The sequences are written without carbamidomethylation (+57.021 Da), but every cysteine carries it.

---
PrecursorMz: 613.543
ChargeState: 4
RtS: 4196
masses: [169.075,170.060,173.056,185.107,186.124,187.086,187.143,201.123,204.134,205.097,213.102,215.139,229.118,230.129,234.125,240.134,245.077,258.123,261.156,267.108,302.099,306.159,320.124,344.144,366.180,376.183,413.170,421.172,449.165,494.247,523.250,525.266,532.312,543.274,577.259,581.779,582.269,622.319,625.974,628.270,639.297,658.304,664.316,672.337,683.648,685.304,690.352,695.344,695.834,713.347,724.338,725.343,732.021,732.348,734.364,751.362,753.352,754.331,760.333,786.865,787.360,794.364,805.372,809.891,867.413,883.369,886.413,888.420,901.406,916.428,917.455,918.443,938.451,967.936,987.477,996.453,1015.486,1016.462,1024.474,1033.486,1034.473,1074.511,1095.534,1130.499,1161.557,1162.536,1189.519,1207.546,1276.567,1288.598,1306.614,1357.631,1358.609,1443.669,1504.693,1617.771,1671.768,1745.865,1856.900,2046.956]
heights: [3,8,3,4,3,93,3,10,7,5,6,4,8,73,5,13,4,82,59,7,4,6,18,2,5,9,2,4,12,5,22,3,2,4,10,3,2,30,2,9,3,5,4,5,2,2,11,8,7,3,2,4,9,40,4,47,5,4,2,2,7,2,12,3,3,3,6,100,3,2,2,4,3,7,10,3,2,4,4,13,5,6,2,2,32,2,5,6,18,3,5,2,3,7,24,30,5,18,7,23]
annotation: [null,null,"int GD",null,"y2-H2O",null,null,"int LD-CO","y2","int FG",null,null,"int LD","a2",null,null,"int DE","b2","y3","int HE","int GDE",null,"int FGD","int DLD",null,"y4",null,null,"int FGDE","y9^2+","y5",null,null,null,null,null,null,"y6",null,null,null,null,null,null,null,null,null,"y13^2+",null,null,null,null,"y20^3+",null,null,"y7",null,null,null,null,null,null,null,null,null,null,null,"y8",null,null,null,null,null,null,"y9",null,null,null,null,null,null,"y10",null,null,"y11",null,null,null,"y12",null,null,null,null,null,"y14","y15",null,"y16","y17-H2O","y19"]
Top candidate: AWFGDEKLDLDSSVHEVFDGGK
Conf.: confident
Modifications: none
Chemical formula: C110H159N27O37
Calculated mass: 2450.1390 Da
Share of listed intensity explained: 62%
Cleavages seen: 17 of 21
Precursor neutral mass: 2450.143 Da
Residues the ladder does not order: A1-W2, G4-E6, G21-K22

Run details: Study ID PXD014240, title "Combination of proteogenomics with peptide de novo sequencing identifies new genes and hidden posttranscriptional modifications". Species of origin: Sordaria macrospora. Recorded for this sample: strain: R19027 (wild type); genotype: wild type; genome: PRJNA391581; material: mycelium; time: 7 days; medium: BMM liquid medium; method: trypsin digestion, pH 8. Proteins were subjected to digestion with trypsin.